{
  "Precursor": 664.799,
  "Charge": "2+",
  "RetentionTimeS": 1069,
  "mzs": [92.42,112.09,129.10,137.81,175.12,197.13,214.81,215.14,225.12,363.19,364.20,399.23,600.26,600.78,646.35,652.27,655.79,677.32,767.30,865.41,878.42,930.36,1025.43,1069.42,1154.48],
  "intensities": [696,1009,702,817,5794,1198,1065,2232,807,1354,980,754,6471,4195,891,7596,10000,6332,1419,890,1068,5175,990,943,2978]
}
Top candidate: ELRYDSTC(cam)ER (99%)
Formula: C53H85N17O21S
Theoretical neutral mass: 1327.5827 Da
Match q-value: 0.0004
Neutral mass: 1327.583 Da
Residues whose order the peaks leave open: E1-R3, S6-T7
Peak annotations: 112.09: immonium R-17 | 175.12: y1 | 215.14: a2 | 225.12: b2-18 | 399.23: b3 | 652.27: y5 | 655.79: prec-18^2 | 677.32: b5 | 767.30: y6 | 865.41: b7 | 930.36: y7 | 1025.43: b8 | 1069.42: y8-17 | 1154.48: b9

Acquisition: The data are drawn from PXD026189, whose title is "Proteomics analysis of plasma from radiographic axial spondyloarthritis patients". Sample species: Homo sapiens. Protein cleavage by trypsin. Acquired on Q Exactive HF.